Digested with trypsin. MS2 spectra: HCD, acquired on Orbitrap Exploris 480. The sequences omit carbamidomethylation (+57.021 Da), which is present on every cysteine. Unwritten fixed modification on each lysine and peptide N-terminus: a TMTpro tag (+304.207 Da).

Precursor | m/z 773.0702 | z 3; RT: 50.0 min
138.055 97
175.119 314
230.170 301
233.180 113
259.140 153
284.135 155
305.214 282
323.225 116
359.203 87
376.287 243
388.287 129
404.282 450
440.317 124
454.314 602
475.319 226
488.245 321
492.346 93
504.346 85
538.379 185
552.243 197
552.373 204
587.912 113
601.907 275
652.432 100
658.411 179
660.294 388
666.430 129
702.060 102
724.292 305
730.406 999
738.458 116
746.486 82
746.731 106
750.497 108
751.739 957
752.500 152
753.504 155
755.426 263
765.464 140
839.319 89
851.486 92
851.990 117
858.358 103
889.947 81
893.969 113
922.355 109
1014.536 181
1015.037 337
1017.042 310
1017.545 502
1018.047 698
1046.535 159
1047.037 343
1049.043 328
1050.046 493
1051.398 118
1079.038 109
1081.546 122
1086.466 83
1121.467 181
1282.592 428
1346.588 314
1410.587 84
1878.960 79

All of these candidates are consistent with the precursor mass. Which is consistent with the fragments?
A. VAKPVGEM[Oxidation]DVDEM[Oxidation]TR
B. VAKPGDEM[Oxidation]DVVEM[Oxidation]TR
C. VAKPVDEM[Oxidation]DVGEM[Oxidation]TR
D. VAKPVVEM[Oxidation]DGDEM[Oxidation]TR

Answer: D

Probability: 0.99
Marked peaks:
mz,ion
175.119,y1
259.140,y2-NH3
305.214,intact tag
359.203,y3-CH4SO
376.287,a1
404.282,b1
454.314,b3 2+
475.319,b2
488.245,y4-CH4SO
552.243,y4
552.373,b5 2+
601.907,b6 2+
660.294,y6-CH4SO
666.430,b7 2+
724.292,y6
751.739,p-CH4SO 3+
839.319,y7
922.355,y8-CH4SO
1051.398,y9-CH4SO
1346.588,y12-CH4SO
1410.587,y12